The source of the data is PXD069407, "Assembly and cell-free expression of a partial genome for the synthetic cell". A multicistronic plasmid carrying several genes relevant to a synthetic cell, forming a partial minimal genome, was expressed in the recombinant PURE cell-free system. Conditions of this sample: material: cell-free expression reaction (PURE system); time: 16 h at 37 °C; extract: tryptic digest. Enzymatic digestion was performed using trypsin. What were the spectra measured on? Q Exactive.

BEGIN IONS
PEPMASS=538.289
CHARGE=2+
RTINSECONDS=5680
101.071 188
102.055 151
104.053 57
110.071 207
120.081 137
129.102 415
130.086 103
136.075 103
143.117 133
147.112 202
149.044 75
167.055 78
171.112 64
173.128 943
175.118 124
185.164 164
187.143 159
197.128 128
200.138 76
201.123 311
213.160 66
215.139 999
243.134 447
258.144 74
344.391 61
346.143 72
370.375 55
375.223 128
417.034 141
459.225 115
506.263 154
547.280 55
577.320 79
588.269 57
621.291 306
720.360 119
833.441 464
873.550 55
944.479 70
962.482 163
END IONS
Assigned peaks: 147.112: y1, 375.223: y3, 506.263: y4, 621.291: y5, 720.360: y6, 833.441: y7, 962.482: y8, 243.134: b2, 129.102: y1-H2O, 130.086: y1-NH3, 258.144: y2-H2O, 944.479: y8-H2O, 215.139: a2, 185.164: int(LV-CO), 213.160: int(LV), 346.143: int(VDM), 459.225: int(LVDM), 102.055: imm(E), 104.053: imm(M)
Peptide call: LELVDMVEK
Conf.: very high
Modifications: none
Formula: C47H82N10O16S
Calculated monoisotopic mass: 1074.5631 Da
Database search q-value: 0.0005
Source protein: Small ribosomal subunit protein uS9 (rpsI, P0A7X5)
Neutral mass: 1074.563 Da
Cleavage: one end was not made by the enzyme
Order not fixed by the main ion series: V7-E8